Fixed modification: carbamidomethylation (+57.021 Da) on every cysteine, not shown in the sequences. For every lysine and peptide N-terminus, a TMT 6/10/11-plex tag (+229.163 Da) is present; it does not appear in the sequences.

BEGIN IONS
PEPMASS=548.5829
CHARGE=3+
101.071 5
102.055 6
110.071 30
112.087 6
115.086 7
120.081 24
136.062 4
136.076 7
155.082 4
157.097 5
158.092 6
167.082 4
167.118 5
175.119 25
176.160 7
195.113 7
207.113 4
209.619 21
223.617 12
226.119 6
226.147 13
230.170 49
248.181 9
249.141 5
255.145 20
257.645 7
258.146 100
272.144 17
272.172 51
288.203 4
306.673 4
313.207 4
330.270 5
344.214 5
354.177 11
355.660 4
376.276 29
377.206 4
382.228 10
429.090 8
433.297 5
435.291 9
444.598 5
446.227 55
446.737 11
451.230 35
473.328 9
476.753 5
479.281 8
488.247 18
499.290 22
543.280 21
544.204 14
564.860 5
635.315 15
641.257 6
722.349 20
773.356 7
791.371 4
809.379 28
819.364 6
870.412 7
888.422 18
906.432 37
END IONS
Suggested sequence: M(ox)S(ph)PPPSSFSEPR [almost certain, 99%]
Modified residues: oxidation on M1 and phosphorylation on S2; Calculated monoisotopic mass: 1642.7265 Da; Precursor mass error: +0.2 ppm; Measured neutral mass: 1642.727 Da
Fragment ions: 175.119 y_1 | 272.172 y_2 | 488.247 y_4 | 635.315 y_5 | 722.349 y_6 | 809.379 y_7 | 906.432 y_8 | 377.206 b_1 | 544.204 b_2 | 641.257 b_3 | 158.092 y_1-NH3 | 255.145 y_2-NH3 | 791.371 y_7-H2O | 888.422 y_8-H2O | 446.227 b_2-H3PO4 | 543.280 b_3-H3PO4 | 102.055 imm E | 112.087 imm R-NH3 | 120.081 imm F | 230.170 whole tag

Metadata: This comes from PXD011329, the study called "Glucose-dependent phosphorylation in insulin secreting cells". The sample was prepared from Rattus norvegicus. Recorded for this sample: strain: INS-1E; material: cell lysate; medium: Krebs-Ringer bicarbonate HEPES buffer; extract: TiO2 phosphopeptide-enriched; multiplexed conditions: high glucose 16.7 mM and low glucose 2.5 mM at 5, 30 and 60 min. The enzyme used for digestion was trypsin. These spectra were measured on LTQ Orbitrap Elite.